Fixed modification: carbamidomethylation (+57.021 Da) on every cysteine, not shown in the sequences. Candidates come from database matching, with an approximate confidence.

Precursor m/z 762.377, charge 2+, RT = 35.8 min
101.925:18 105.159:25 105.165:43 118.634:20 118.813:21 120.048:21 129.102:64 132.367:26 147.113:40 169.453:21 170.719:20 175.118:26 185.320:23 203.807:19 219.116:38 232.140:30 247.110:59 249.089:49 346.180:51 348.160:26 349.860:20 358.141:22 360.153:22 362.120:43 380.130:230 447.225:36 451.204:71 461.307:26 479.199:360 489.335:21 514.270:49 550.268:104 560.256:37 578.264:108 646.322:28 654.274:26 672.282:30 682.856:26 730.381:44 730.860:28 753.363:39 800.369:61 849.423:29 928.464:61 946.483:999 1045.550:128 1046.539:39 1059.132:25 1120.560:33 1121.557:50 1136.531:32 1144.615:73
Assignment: M[+15.9949]TMVVPGTDDSVKK, probability 90%; or MTM[+15.9949]VVPGTDDSVKK, probability 5%
These differ only in where the modification sits.
Mods: oxidation on M1
Elemental formula: C63H110N16O23S2
Explained intensity: 72%
Observed mass: 1522.739 Da
Residues the ladder does not order: M1-T2, G7-D10, S11-K13
Assignments under the best match: 120.048 -> a1 | 129.102 -> y1-H2O | 147.113 -> y1 | 249.089 -> b2 | 362.120 -> b3-H2O | 380.130 -> b3 | 451.204 -> a4 | 461.307 -> y4 | 479.199 -> b4 | 514.270 -> y10-H2O²⁺ | 550.268 -> a5 | 560.256 -> b5-H2O | 578.264 -> b5 | 753.363 -> parent-H2O²⁺ | 849.423 -> y8 | 928.464 -> y9-H2O | 946.483 -> y9 | 1045.550 -> y10 | 1144.615 -> y11

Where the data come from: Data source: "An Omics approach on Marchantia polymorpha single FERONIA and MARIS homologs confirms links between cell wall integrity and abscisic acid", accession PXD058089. Sample source (organism): Marchantia polymorpha. Sample conditions: run type: fraction series; material: thallus with rhizoids; pooled conditions: Tak-1, Tak-2, Mpfer-1, Mpmri-1; extract: strong cation exchange fractionation; fraction: SCX fraction 5. Proteins were cut into peptides with trypsin. Which instrument and fragmentation? Q Exactive Plus and HCD.